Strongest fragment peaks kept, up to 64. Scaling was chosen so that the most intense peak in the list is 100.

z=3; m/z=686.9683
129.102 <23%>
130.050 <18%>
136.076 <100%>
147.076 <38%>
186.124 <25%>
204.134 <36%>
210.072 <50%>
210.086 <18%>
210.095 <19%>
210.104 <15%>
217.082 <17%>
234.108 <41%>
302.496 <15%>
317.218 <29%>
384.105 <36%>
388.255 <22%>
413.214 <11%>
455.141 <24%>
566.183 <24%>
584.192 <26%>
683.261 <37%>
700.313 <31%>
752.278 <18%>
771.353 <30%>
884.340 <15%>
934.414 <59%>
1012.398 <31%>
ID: EDHSDVSNQLYAC(+45.99)YAIGK (firm)
Formula: C87H131N23O31S2
Theoretical neutral mass: 2057.8823 Da
Precursor mass error: +0.4 ppm
Bonds covered: 10 of 17
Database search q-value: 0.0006
Taxon: Caenorhabditis elegans
Neutral mass: 2057.883 Da
Peaks accounted for:
129.102,y1-H2O
136.076,immonium Y
186.124,y2-H2O
204.134,y2
217.082,a2
317.218,y3
384.105,internal-YAC(+45.99)
388.255,y4
455.141,internal-AC(+45.99)YA
566.183,b5-H2O
584.192,b5
683.261,b6
700.313,y6
752.278,b7-H2O
771.353,y7
884.340,b8
934.414,y8
1012.398,b9

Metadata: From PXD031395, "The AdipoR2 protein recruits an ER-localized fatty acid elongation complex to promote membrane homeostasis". The study's record names Caenorhabditis elegans and Homo sapiens. Sample conditions: material: whole worms; extract: anti-HA immunoprecipitate; method: Q Exactive HF, HCD. Cleavage enzyme: trypsin. Fragment ions were generated by HCD.